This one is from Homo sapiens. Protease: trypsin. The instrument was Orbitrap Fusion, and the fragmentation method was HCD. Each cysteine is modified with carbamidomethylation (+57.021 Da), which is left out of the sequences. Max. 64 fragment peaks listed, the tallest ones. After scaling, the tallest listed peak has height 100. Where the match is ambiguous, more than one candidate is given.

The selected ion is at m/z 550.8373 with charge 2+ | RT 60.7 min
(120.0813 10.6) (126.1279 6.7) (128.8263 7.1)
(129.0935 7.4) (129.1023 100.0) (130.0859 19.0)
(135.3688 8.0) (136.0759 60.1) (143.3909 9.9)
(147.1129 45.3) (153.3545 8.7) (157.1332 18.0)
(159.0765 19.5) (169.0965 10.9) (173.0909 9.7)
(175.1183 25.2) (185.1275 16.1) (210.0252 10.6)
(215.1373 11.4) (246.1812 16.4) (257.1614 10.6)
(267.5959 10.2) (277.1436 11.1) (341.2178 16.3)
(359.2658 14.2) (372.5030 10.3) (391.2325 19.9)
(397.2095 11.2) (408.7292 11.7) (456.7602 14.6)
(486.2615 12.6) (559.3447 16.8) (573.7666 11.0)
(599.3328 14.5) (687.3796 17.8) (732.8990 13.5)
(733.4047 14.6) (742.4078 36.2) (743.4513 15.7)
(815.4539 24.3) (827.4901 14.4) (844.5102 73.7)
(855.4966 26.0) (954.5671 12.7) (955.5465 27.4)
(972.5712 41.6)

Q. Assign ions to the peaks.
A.
129.1023 → y1-18
844.5102 → y7
147.1129 → y1
972.5712 → y8
955.5465 → y8-17
855.4966 → b7
130.0859 → y1-17
246.1812 → y2
827.4901 → y7-17
954.5671 → b8
257.1614 → b2

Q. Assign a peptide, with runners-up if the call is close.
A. KQEIKVEVK, 95%

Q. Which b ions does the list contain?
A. b2, b7 and b8.

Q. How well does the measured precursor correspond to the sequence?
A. Calc. m/z 550.8373, error -0.1 ppm.

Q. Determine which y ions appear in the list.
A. y1, y2, y7 and y8.